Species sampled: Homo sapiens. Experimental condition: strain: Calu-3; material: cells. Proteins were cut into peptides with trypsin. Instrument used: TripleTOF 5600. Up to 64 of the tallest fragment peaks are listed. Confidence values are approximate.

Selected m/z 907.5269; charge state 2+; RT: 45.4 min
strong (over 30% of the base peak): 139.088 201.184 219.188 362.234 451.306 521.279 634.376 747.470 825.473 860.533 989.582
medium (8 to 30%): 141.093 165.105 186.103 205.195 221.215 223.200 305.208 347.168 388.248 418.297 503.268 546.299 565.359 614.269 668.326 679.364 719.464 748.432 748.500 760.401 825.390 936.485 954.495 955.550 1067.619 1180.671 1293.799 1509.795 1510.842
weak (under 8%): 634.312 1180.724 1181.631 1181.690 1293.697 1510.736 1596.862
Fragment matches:
- 565.359: y2
- 825.473: y4
- 1067.619: y6
- 1180.671: y7
- 521.279: b2
- 634.376: b3
- 747.470: b4
- 860.533: b5
- 989.582: b6
- 503.268: b2-H2O
Peptide call: [iTRAQ8plex]-TDLLLEPYNK[iTRAQ8plex]
Confidence: 99%
Modified residues: an iTRAQ 8-plex tag on the N-terminus and an iTRAQ 8-plex tag on K10; Bond coverage: 6 of 9; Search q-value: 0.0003; Precursor neutral mass: 1813.039 Da